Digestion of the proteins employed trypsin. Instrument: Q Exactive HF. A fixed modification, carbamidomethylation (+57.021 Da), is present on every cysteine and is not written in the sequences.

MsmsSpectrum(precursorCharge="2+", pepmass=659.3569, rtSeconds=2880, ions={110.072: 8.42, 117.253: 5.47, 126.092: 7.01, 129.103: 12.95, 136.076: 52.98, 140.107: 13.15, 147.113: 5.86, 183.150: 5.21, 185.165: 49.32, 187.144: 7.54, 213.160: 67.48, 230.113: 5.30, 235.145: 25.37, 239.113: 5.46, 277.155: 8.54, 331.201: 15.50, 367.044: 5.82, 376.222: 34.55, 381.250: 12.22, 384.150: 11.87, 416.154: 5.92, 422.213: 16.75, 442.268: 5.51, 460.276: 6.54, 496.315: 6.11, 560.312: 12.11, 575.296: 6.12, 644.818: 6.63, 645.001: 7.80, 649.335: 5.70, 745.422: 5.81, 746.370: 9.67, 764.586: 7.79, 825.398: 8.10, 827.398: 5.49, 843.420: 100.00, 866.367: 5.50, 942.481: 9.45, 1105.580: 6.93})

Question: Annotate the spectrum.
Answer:
147.113 y1 +K
460.276 y3 +EK[Propionyl]
575.296 y4 +D
746.370 y6 +GN
843.420 y7 +P
422.213 y7 2+
942.481 y8 +V
213.160 b2 +VL
376.222 b3 +Y
129.103 y1-H2O
442.268 y3-H2O
185.165 a2
277.155 internal LY
384.150 internal PGND
136.076 imm Y

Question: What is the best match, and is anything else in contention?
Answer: VLYVPGNDEK[Propionyl]K
ID confidence: highly likely, 90%

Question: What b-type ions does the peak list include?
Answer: b2 and b3.